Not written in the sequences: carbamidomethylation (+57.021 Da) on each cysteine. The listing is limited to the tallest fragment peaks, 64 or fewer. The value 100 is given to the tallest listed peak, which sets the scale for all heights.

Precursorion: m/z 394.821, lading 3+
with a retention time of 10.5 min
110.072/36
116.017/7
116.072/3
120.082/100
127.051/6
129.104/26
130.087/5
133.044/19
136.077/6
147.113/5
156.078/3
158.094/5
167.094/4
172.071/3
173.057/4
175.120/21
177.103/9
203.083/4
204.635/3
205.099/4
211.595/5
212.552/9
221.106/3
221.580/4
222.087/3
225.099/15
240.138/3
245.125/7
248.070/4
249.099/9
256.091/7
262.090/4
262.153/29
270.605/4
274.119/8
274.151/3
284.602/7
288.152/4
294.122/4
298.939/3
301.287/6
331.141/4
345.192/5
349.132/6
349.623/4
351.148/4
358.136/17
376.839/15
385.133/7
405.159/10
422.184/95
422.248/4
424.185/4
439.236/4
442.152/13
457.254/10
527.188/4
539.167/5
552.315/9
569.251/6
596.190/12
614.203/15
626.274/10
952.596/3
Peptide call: HSCGDGFCSR, probability 0.99
Modifications: only the fixed ones
Molecular formula: C45H67N17O17S2
Explained intensity: 66%
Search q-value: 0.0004
Protein match: Fibrillin-1 (FBN1, P35555)
Residues: 87-96
Taxon: Homo sapiens
Annotated peaks: 120.082 is F immonium, 422.184 is y_3, 110.072 is H immonium, 262.153 is y_2, 175.120 is y_1, 133.044 is C(cam) immonium, 614.203 is b_6, 225.099 is b_2, 442.152 is b_4, 596.190 is b_6-H2O, 405.159 is y_3-NH3, 626.274 is y_5, 177.103 is int GF-CO, 385.133 is b_3, 245.125 is y_2-NH3, 569.251 is y_4, 349.132 is y_9^3, 539.167 is b_5-H2O, 158.094 is y_1-NH3, 211.595 is y_3^2, 173.057 is int GD, 203.083 is y_3-NH3^2, 205.099 is int GF, 221.580 is b_4^2, 248.070 is int SC

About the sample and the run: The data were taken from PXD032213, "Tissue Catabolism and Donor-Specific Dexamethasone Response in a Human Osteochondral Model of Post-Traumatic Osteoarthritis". The sample is from Homo sapiens. The sample: material: explant culture medium; clinical group: normal (Collins grade 0-1); treatment: mechanical injury + TNF-alpha/IL-6/sIL-6R; dose: 60% strain impact; 25 ng/mL TNF-alpha + 50 ng/mL IL-6 + 250 ng/mL sIL-6R; time: pooled medium days 3-21; medium: low-glucose phenol red-free DMEM. The peptides result from digestion with trypsin. Fragmentation: HCD; instrument: Q Exactive HF-X.